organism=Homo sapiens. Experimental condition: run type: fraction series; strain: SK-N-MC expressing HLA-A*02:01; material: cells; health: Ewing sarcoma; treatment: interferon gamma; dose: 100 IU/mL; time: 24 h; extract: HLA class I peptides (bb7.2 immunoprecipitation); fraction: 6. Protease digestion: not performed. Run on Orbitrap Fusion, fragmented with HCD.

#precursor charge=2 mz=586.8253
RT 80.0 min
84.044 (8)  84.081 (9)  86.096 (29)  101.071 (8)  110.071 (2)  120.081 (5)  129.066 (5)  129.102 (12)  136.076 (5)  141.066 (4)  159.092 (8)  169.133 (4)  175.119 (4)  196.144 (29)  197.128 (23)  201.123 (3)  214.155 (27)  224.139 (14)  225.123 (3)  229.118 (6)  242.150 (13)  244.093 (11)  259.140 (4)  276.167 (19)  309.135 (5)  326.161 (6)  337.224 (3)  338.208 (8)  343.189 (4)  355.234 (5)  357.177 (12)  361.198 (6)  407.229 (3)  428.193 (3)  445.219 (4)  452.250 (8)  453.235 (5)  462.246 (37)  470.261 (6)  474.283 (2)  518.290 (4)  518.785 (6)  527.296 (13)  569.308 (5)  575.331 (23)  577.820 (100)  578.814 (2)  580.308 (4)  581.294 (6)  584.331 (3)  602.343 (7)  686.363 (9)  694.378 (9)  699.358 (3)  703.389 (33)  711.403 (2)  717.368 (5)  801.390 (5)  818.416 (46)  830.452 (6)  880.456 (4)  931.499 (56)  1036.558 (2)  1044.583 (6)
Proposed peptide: QLLDQIWRT
Posterior probability: 0.99
Modified residues: none | Monoisotopic mass: 1171.6350 Da | Precursor error: +0.9 ppm | Share of listed intensity explained: 79% | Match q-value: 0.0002 | Protein match: Cleavage and polyadenylation specificity factor subunit 2 (CPSF2, Q9P2I0) | Protein's organism: Homo sapiens | Precursor neutral mass: 1171.636 Da | Residues whose order the peaks leave open: none
What each peak is: 577.820 = prec-H2O++, 931.499 = y7+, 818.416 = y6+, 462.246 = y3+, 703.389 = y5+, 86.096 = imm L/I, 214.155 = a2+, 575.331 = y4+, 276.167 = y2+, 224.139 = b2-H2O+, 527.296 = b8++, 242.150 = b2+, 357.177 = int. LDQ, 244.093 = int. DQ, 694.378 = b6-NH3+, 686.363 = y5-NH3+, 452.250 = b4-H2O+, 101.071 = a1+, 159.092 = imm W, 84.044 = imm Q-NH3, 338.208 = b3-NH3+, 581.294 = b5-NH3+, 229.118 = int. LD, 1044.583 = y8+, 470.261 = b4+, 518.785 = b8-NH3++, 453.235 = b4-NH3+, 355.234 = b3+, 801.390 = y6-NH3+, 880.456 = b7-NH3+, 445.219 = y3-NH3+, 580.308 = b5-H2O+, 259.140 = y2-NH3+, 518.290 = b8-H2O++, 343.189 = y5-H2O++, 225.123 = b2-NH3+, 201.123 = int. LD-CO, 337.224 = b3-H2O+, 584.331 = int. QIWR, 1036.558 = b8-NH3+, 711.403 = b6+